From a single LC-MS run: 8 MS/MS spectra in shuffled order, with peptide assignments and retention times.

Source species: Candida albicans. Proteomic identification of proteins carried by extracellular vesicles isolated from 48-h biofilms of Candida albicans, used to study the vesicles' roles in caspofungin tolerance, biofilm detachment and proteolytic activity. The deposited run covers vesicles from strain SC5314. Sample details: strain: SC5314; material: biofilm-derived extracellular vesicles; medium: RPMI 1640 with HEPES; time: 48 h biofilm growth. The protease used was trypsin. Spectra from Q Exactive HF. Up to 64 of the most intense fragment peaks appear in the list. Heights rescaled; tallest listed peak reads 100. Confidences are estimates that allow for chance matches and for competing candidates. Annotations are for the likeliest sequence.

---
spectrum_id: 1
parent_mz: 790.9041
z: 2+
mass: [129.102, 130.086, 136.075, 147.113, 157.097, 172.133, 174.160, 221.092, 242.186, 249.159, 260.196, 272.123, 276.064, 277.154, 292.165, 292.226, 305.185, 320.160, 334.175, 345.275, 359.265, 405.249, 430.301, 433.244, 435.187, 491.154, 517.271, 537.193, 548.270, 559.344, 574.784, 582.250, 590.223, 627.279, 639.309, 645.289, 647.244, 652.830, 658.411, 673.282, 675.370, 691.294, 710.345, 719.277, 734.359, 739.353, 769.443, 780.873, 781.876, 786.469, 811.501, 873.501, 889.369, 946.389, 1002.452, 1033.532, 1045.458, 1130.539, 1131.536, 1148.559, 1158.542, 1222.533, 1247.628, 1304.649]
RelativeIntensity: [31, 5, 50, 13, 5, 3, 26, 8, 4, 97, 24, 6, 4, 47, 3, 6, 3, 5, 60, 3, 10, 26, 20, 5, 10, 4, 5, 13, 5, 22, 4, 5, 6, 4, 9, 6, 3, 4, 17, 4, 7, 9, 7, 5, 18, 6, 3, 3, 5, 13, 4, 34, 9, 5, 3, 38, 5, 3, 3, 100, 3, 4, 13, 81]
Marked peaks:
147.113  y1+
260.196  y2+
359.265  y3+
430.301  y4+
559.344  y5+
658.411  y6+
786.469  y7+
873.501  y8+
1033.532  y9+
517.271  y9++
1148.559  y10+
574.784  y10++
1247.628  y11+
1304.649  y12+
652.830  y12++
734.359  y13++
277.154  b2+
334.175  b3+
433.244  b4+
548.270  b5+
1222.533  b11+
129.102  y1-H2O+
130.086  y1-NH3+
242.186  y2-H2O+
769.443  y7-NH3+
1130.539  y10-H2O+
1131.536  y10-NH3+
249.159  a2+
405.249  a4+
157.097  internal GV
221.092  internal YG
272.123  internal GVD
276.064  internal DC[Carbamidomethyl]
320.160  internal YGV
435.187  internal YGVD
491.154  internal DC[Carbamidomethyl]SQ
136.075  Y immonium
Best match: LYGVDC[Carbamidomethyl]SQVEAVLK
Confidence: 0.99
RT: 63.1 min

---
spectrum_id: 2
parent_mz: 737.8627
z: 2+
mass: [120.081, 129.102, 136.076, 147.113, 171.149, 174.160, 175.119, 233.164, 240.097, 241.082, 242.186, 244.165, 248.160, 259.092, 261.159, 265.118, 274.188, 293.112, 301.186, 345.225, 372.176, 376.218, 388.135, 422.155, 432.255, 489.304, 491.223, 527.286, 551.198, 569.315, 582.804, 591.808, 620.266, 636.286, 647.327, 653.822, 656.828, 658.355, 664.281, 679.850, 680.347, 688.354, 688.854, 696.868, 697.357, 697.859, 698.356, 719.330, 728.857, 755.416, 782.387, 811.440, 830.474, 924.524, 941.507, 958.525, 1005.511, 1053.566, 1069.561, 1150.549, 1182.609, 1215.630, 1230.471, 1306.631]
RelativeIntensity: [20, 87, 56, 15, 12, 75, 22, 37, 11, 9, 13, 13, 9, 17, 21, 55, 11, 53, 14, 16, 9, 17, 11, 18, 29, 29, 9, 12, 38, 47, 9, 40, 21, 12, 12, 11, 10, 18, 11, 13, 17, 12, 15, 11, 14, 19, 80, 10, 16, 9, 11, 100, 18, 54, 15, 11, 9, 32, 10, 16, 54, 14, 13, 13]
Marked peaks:
175.119  y1+
345.225  y3+
432.255  y4+
569.315  y5+
698.356  y6+
811.440  y7+
924.524  y8+
1053.566  y9+
527.286  y9++
1182.609  y10+
591.808  y10++
293.112  b2+
422.155  b3+
551.198  b4+
664.281  b5+
680.347  y6-H2O+
582.804  y10-H2O++
647.327  y11-H2O++
265.118  a2+
636.286  a5+
728.857  prec-H2O++
241.082  internal EE-H2O
259.092  internal EE
372.176  internal EEI
388.135  internal EEE
136.076  Y immonium
Best match: YEEEILEHSGIR
Confidence: 0.99
RT: 45.2 min

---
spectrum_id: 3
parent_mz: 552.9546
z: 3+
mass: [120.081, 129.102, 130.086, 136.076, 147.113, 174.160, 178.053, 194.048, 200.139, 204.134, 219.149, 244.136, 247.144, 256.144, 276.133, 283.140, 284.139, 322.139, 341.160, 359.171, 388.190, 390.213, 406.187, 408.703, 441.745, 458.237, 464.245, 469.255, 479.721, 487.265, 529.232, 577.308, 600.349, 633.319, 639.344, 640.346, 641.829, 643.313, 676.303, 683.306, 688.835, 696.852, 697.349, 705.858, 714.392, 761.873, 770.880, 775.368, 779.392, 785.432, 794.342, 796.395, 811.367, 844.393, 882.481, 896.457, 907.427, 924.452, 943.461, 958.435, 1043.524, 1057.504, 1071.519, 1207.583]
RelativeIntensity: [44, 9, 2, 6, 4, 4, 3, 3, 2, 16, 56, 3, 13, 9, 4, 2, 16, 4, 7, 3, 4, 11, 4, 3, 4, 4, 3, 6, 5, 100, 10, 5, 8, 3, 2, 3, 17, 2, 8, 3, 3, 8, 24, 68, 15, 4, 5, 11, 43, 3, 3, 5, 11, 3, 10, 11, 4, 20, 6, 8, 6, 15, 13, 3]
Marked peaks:
147.113  y1+
204.134  y2+
390.213  y3+
487.265  y4+
244.136  y4++
600.349  y5+
714.392  y6+
785.432  y7+
882.481  y8+
441.745  y8++
577.308  y10++
641.829  y11++
705.858  y12++
779.392  y13++
247.144  b2+
775.368  b6+
388.190  b6++
943.461  b8+
1057.504  b9+
129.102  y1-H2O+
130.086  y1-NH3+
469.255  y4-H2O+
633.319  y11-NH3++
696.852  y12-H2O++
697.349  y12-NH3++
770.880  y13-NH3++
643.313  b5-NH3+
219.149  a2+
256.144  internal PW-CO
276.133  internal FQ
283.140  internal PAN
284.139  internal PW
341.160  internal PWG
529.232  internal QERD
120.081  F immonium
Best match: VFQERDPANIPWGK
Confidence: 0.99
RT: 48.7 min

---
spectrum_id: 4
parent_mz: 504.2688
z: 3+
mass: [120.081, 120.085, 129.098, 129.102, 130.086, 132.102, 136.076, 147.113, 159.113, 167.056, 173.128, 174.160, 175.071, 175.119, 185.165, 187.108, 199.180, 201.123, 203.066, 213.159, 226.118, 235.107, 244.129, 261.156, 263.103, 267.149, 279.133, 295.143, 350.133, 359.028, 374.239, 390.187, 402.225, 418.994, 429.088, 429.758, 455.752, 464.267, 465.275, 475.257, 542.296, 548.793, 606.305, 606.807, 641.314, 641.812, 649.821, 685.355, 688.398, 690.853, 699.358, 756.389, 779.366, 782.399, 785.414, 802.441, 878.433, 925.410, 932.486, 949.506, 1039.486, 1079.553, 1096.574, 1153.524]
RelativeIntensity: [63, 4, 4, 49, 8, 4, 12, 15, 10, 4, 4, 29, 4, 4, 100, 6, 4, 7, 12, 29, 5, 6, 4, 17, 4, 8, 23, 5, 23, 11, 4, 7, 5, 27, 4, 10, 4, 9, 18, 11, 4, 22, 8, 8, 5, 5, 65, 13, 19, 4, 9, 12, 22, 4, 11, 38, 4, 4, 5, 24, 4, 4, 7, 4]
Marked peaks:
147.113  y1+
261.156  y2+
374.239  y3+
688.398  y6+
802.441  y7+
949.506  y8+
475.257  y8++
1096.574  y9+
548.793  y9++
606.305  y10++
649.821  y11++
699.358  y12++
213.159  b2+
129.102  y1-H2O+
130.086  y1-NH3+
244.129  y2-NH3+
785.414  y7-NH3+
932.486  y8-NH3+
1079.553  y9-NH3+
641.314  y11-NH3++
185.165  a2+
159.113  internal VS-CO
175.071  internal SD-CO
187.108  internal VS
203.066  internal SD
235.107  internal DF-CO
263.103  internal DF
267.149  internal FF-CO
295.143  internal FF
350.133  internal SDF
120.081  F immonium
606.807  y10++ isotope
641.812  y11-NH3++ isotope
Best match: LVSDFFNGKELNK
Confidence: 0.99
RT: 51.9 min

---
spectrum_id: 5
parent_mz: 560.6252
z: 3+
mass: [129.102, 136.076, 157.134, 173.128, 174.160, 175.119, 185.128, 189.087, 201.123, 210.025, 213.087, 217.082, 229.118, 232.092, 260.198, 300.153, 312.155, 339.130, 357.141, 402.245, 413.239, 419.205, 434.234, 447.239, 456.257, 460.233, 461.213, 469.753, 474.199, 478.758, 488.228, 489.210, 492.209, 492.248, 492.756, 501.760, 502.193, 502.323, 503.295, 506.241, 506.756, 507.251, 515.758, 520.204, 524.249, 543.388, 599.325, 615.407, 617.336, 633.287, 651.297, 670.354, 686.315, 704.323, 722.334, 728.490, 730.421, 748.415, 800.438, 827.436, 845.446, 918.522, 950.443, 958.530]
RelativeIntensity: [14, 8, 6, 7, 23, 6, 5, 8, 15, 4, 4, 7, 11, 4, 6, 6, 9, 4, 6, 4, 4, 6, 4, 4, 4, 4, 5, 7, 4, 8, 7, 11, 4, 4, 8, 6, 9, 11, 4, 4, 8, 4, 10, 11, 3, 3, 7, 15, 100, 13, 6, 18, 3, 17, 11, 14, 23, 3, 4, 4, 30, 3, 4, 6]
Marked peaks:
175.119  y1+
402.245  y3+
503.295  y4+
617.336  y6+
730.421  y7+
845.446  y8+
958.530  y9+
651.297  b6+
722.334  b7+
950.443  b9+
599.325  y6-H2O+
827.436  y8-H2O+
213.087  b2-H2O+
357.141  b4-H2O+
520.204  b5-H2O+
633.287  b6-H2O+
704.323  b7-H2O+
157.134  internal LA-CO
185.128  internal LA
201.123  internal ID-CO
229.118  internal ID
300.153  internal AID
413.239  internal LAID
136.076  Y immonium
Best match: ETGSYLAIDLGGTNLR
Confidence: 0.99
RT: 66.0 min

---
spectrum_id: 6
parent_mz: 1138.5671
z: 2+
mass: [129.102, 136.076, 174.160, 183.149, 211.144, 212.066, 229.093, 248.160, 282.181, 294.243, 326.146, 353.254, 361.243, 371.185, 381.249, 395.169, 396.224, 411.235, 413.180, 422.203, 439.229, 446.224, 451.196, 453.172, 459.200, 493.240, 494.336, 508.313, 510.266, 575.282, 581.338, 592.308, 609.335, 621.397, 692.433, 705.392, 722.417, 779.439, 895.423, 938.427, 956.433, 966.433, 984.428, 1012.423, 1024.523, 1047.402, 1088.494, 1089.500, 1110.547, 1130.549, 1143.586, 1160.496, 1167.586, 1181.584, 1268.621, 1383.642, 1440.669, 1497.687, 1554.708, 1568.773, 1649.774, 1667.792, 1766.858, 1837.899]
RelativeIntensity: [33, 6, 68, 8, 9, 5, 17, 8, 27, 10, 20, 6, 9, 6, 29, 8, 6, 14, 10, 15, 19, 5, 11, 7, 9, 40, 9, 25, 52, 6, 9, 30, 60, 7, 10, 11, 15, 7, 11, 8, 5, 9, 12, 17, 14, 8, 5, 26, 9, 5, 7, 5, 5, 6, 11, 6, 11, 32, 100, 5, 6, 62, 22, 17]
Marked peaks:
248.160  y2+
361.243  y3+
508.313  y4+
621.397  y5+
692.433  y6+
1110.547  y9+
1181.584  y10+
1268.621  y11+
1383.642  y12+
1440.669  y13+
1497.687  y14+
1554.708  y15+
1667.792  y16+
1766.858  y17+
1837.899  y18+
1024.523  y20++
229.093  b2+
326.146  b3+
439.229  b4+
510.266  b5+
609.335  b6+
722.417  b7+
779.439  b8+
129.102  y1-H2O+
1649.774  y16-H2O+
212.066  b2-NH3+
422.203  b4-NH3+
493.240  b5-NH3+
592.308  b6-NH3+
705.392  b7-NH3+
411.235  a4+
581.338  a6+
183.149  internal PL-CO
211.144  internal PL
282.181  internal PLA
381.249  internal PLAV
396.224  internal NPLA
494.336  internal PLAVI
Best match: NNPLAVIGGGDSAC[Carbamidomethyl]EEAIFLTK
Confidence: 0.99
RT: 73.5 min

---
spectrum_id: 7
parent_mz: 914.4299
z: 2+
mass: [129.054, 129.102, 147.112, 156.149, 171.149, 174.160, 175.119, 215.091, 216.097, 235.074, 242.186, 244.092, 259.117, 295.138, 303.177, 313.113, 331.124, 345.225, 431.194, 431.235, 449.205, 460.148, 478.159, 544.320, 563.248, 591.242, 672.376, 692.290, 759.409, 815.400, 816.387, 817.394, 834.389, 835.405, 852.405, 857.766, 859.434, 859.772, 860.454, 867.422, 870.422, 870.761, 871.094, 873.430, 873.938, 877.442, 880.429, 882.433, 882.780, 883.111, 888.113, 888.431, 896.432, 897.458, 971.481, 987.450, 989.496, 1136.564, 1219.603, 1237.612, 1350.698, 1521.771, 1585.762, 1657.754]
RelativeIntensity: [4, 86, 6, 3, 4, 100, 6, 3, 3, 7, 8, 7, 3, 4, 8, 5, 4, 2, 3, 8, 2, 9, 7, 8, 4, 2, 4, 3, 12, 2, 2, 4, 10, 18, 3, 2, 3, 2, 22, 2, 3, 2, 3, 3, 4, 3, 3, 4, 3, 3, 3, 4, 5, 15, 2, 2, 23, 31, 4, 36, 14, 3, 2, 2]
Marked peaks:
175.119  y1+
303.177  y3+
431.235  y4+
544.320  y5+
672.376  y6+
759.409  y7+
860.454  y8+
989.496  y9+
1136.564  y10+
1237.612  y11+
1350.698  y12+
244.092  b2+
331.124  b3+
478.159  b4+
591.242  b5+
692.290  b6+
971.481  y9-H2O+
1219.603  y11-H2O+
313.113  b3-H2O+
460.148  b4-H2O+
216.097  a2+
563.248  a5+
882.433  prec-CH4SO++
449.205  internal SM[Oxidation]LT
Best match: NESM[Oxidation]LTFETSQLQGAR
Confidence: 0.99
RT: 52.1 min

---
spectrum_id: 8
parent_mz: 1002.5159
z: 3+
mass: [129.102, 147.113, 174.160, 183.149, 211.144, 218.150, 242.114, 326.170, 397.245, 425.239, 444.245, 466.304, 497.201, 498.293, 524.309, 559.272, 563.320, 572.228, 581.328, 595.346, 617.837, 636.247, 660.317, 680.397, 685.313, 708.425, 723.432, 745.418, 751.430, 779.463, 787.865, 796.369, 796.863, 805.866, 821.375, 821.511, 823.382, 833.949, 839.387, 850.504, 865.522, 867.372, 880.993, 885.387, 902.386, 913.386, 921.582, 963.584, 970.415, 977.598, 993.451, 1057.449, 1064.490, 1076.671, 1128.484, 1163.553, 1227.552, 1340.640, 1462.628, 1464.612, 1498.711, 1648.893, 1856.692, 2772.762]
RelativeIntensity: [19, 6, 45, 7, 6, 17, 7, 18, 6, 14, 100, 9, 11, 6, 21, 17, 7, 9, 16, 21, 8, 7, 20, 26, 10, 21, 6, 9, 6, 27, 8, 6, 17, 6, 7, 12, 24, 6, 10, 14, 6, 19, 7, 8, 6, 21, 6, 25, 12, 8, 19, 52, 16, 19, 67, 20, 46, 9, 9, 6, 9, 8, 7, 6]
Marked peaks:
147.113  y1+
218.150  y2+
444.245  y4+
559.272  y5+
660.317  y6+
823.382  y7+
970.415  y8+
1057.449  y9+
1128.484  y10+
1227.552  y11+
1340.640  y12+
1498.711  y14+
466.304  b5+
581.328  b6+
680.397  b7+
779.463  b8+
850.504  b9+
963.584  b10+
1076.671  b11+
993.451  y9-CH4SO+
1064.490  y10-CH4SO+
1163.553  y11-CH4SO+
563.320  b6-H2O+
1648.893  b17-NH3+
129.102  a2+
183.149  internal PI-CO
211.144  internal PI
326.170  internal PID
425.239  internal VPID
524.309  internal PIDVV
595.346  internal PIDVVA
Best match: VGVPIDVVALINDTTGTLVASM[Oxidation]YTDPEAK
Confidence: 0.99
RT: 95.8 min